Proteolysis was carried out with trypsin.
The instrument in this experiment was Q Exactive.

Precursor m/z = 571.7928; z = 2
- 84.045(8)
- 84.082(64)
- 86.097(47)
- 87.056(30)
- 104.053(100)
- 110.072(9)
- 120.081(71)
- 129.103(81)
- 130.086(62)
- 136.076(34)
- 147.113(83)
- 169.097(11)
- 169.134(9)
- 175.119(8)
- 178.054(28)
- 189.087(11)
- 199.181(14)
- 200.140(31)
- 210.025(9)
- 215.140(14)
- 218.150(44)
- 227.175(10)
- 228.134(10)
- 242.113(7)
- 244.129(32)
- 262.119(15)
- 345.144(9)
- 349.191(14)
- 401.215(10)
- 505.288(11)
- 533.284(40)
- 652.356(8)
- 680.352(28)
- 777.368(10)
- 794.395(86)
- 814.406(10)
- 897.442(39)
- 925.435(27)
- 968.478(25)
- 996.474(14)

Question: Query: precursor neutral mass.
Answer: Take the m/z, subtract 1.00728, multiply what remains by 2, and you get 1141.571 Da.

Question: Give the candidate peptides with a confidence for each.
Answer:
1) RYNVFNMAK (firm, 99%)

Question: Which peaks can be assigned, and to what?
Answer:
147.113,y1
218.150,y2
349.191,y3
533.284,b4
680.352,b5
794.395,b6
925.435,b7
996.474,b8
129.103,y1-H2O
130.086,y1-NH3
200.140,y2-H2O
777.368,b6-NH3
505.288,a4
652.356,a5
897.442,a7
968.478,a8
262.119,int(FN)
84.082,imm K-NH3
87.056,imm N
104.053,imm M
120.081,imm F
136.076,imm Y

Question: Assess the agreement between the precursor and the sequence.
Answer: Error +0.7 ppm vs. calculated m/z 571.7924.

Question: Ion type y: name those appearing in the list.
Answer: y1, y2 and y3.